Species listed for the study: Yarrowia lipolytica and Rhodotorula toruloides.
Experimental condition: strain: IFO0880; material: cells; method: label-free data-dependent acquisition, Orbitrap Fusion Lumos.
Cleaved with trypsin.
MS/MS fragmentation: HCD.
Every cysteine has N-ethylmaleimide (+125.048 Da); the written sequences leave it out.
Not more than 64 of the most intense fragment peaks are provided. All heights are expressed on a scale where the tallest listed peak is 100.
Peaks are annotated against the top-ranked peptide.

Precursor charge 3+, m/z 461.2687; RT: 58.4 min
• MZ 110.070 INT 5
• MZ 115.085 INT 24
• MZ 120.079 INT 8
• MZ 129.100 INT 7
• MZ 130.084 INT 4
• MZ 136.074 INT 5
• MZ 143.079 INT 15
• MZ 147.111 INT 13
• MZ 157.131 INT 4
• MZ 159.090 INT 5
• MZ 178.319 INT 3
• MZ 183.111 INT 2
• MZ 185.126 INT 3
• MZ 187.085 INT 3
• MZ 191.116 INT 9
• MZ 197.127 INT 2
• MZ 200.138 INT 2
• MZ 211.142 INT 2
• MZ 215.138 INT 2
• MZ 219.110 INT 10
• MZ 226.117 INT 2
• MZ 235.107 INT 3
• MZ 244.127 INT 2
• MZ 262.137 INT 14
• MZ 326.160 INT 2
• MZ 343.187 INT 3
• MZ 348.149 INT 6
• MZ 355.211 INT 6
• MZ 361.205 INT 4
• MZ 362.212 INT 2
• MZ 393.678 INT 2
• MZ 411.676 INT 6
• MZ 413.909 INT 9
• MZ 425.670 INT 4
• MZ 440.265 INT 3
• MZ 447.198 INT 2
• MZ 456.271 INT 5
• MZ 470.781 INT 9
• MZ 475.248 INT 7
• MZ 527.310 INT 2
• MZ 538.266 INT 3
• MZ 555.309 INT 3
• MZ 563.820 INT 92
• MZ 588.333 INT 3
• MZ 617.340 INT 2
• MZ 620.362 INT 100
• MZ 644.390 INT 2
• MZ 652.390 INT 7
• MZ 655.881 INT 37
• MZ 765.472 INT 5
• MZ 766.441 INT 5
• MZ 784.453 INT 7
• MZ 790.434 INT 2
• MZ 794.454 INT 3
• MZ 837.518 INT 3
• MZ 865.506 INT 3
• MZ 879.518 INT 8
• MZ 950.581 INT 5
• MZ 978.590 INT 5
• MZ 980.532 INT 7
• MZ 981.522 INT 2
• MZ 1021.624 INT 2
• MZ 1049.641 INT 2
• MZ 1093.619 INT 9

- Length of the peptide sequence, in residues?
  The peptide has 12 residues.

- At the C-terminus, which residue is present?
  K, that is, lysine.

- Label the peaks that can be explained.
  147.111 y_1 +K; 262.137 y_2 +D; 361.205 y_3 +V; 475.248 y_4 +N; 588.333 y_5 +I; 784.453 y_7 +PV; 470.781 y_8 2+ +R; 563.820 y_9 2+ +W; 620.362 y_10 2+ +L; 413.909 y_10 3+; 655.881 y_11 2+ +A; 143.079 b_2 +AA; 794.454 b_7; 129.100 y_1-H2O; 130.084 y_1-NH3; 244.127 y_2-H2O; 766.441 y_7-H2O; 555.309 y_9-NH3 2+; 115.085 a_2; 157.131 int(AL-CO); 185.126 int(AL); 197.127 int(PV); 343.187 int(WR); 456.271 int(LWR); 527.310 int(ALWR); 159.090 imm(W)

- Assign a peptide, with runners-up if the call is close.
  1. AALWRPVINVDK (high, 99%)